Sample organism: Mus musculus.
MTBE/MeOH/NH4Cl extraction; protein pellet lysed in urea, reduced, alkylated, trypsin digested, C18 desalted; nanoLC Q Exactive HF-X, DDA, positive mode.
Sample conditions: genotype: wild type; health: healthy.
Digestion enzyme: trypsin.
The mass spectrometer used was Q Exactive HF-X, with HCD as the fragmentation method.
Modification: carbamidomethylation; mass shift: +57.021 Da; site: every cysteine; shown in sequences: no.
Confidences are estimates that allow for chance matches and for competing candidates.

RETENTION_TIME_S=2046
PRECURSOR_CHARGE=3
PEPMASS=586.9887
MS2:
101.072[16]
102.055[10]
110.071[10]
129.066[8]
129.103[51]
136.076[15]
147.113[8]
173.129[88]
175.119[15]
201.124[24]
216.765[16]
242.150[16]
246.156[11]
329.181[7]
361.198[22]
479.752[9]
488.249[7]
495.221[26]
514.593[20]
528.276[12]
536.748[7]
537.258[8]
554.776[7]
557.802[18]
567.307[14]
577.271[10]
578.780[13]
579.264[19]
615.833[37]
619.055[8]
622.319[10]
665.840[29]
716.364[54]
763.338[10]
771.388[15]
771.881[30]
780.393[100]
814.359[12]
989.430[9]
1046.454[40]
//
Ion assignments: E immonium 102.055; H immonium 110.071; y(1) 175.119; b(3) 242.150; y(10)(2+) 567.307; y(11)(2+) 615.833
Putative peptide: AAVVTSPPPTTAPHKER (90%)
Chemical formula: C77H127N23O24; Error: +1.0 ppm; Explained intensity: 12%; Bonds covered: 4 of 16; Organism: Mus musculus; Measured neutral mass: 1757.944 Da; Order taken from the database: A1-V3, V4-S6, P8-E16
Further peaks fit a co-eluting peptide: KGPEADSEWR, 2+, precursor 587.78. Ions: y(2) 361.198; y(4) 577.271; y(6) 763.338; b(8) 814.359; y(8) 989.430; y(9) 1046.454